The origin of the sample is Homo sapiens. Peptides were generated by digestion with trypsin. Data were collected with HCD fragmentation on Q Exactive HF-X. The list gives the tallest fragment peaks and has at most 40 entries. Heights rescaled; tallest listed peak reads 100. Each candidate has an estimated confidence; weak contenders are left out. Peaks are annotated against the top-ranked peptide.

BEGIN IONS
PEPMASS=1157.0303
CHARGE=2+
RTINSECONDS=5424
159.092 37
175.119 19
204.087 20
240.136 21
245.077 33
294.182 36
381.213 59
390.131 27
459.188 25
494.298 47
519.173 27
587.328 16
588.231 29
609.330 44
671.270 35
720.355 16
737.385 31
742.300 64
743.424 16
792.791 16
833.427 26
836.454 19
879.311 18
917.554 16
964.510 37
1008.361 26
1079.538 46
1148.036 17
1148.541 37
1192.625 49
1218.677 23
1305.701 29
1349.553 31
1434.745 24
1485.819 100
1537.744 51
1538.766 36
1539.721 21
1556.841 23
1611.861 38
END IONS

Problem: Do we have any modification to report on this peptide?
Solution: Yes, the peptide is modified: cyclisation to pyroglutamate on the N-terminus.

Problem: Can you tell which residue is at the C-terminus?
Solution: Lysine, K.

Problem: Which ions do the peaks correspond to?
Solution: y2 (294.18) | y3 (381.21) | y4 (494.30) | y5 (609.33) | y6 (737.39) | y7 (836.45) | y8 (964.51) | y9 (1079.54) | y10 (1192.63) | y11 (1305.70) | y12 (1434.75) | y13 (1537.74) | y14^2 (833.43) | b3 (390.13) | b4 (519.17) | b7 (879.31) | b8 (1008.36) | b11 (1349.55) | y6-17 (720.36) | precursor-18^2 (1148.04) | precursor-17^2 (1148.54) | DE internal (245.08)

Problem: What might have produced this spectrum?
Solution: (-17.03)-QYDEEKCELLDQVQDLSFK
Match confidence: confident
Close rivals: -